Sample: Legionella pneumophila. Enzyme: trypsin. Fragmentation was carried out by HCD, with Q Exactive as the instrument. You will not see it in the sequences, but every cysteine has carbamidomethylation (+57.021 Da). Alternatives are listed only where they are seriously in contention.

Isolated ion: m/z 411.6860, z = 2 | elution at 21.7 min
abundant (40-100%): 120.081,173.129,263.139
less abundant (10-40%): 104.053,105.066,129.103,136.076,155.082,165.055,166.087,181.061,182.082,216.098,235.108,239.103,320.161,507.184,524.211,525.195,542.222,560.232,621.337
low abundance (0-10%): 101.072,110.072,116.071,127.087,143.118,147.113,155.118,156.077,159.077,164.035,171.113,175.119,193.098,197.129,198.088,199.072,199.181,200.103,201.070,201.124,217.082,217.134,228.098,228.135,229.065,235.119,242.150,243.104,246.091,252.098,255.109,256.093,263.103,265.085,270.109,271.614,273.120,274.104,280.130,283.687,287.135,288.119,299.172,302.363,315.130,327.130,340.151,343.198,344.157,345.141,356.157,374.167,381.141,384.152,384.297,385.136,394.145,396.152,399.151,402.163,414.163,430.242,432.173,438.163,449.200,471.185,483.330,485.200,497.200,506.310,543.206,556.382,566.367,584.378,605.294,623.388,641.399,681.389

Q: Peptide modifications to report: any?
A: No, there is none to report.

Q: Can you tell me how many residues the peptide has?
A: Length: 8 residues.

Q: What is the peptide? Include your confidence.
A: SQADTGPF (confident, 99%)

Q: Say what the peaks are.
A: 101.072 immonium Q, 120.081 immonium F, 166.087 y1, 198.088 b2-H2O, 199.072 b2-NH3, 216.098 b2, 256.093 int(DTG-H2O), 263.139 y2, 270.109 b3-NH3, 274.104 int(DTG), 287.135 b3, 288.119 int(ADT), 315.130 int(QAD), 320.161 y3, 345.141 int(ADTG), 374.167 a4, 384.152 b4-H2O, 385.136 b4-NH3, 402.163 b4, 485.200 b5-H2O, 542.222 b6-H2O, 543.206 b6-NH3, 560.232 b6

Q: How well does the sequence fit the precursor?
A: The mass error is +2.3 ppm, as the calculated m/z is 411.6851.